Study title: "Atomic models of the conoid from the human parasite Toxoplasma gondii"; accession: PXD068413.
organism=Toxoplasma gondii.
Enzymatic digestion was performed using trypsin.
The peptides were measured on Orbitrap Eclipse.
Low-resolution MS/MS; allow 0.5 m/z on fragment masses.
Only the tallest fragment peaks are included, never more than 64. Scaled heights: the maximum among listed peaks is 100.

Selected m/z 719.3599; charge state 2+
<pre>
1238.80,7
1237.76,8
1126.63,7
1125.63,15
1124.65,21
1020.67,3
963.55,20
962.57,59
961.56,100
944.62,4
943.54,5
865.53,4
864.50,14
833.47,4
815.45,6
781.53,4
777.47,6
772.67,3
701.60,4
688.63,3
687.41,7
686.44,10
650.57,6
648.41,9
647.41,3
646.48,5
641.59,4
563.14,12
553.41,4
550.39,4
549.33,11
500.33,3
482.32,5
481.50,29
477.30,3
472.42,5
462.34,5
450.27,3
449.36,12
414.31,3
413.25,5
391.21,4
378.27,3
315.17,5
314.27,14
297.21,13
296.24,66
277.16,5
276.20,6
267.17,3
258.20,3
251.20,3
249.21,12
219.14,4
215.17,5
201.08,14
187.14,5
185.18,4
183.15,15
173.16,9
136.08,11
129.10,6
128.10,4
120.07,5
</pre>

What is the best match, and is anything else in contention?
VTLYPSEVSADEK
Est. probability: 99%

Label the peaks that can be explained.
* 961.56 = y(9)
* 296.24 = b(3)-H2O
* 962.57 = y(9) iso1
* 481.50 = y(9)^2
* 1124.65 = y(10)
* 183.15 = b(2)-H2O
* 1125.63 = y(10) iso1
* 201.08 = b(2)
* 864.50 = y(8)
* 314.27 = b(3)
* 563.14 = y(10)^2
* 449.36 = a(4)
* 136.08 = immonium Y
* 549.33 = y(5)
* 648.41 = y(6)
* 173.16 = a(2)
* 1237.76 = y(11)
* 1238.80 = y(11) iso1
* 777.47 = y(7)
* 129.10 = y(1)-H2O
* 276.20 = y(2)
* 462.34 = y(4)
* 943.54 = y(9)-H2O
* 550.39 = y(5) iso1
* 865.53 = y(8) iso1
* 391.21 = y(3)
* 477.30 = b(4)
* 258.20 = y(2)-H2O

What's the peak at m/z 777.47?
m/z 777.47: y(7), the last 7 residues (EVSADEK), charge 1+.

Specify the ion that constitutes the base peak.
The ion observed at m/z 961.56 is y(9). It represents the last 9 residues (PSEVSADEK), charge 1+.

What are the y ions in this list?
y2, y3, y4, y5, y6, y7, y8, y9, y10 and y11.